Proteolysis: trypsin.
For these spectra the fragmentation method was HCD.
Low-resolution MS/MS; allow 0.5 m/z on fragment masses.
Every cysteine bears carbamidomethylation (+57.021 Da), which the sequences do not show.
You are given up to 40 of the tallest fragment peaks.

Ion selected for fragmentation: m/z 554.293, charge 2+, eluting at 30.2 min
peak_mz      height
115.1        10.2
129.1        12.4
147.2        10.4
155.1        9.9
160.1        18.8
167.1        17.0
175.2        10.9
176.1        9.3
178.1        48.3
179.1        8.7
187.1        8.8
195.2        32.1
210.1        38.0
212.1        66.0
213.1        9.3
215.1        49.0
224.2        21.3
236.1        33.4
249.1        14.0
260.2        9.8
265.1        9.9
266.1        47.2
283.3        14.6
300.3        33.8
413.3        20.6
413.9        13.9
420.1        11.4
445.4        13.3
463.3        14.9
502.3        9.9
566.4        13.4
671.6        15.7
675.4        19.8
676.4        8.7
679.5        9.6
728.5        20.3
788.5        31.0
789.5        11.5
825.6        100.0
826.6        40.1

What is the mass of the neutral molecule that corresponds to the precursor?
1106.571 Da; that is (m/z − 1.00728) times 2.

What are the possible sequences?
NPAPGPEGQLK
Certainty: 99%
Could also be: -

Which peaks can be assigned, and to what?
| m/z | ion |
|---|---|
| 147.2 | y1 |
| 260.2 | y2 |
| 445.4 | y4 |
| 671.6 | y6 |
| 728.5 | y7 |
| 825.6 | y8 |
| 413.3 | y8^2 |
| 212.1 | b2 |
| 283.3 | b3 |
| 129.1 | y1-H2O |
| 195.2 | b2-NH3 |
| 265.1 | b3-H2O |
| 266.1 | b3-NH3 |
| 826.6 | y8 iso1 |

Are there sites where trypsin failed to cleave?
No site was missed.

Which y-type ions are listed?
y1, y2, y4, y6, y7 and y8.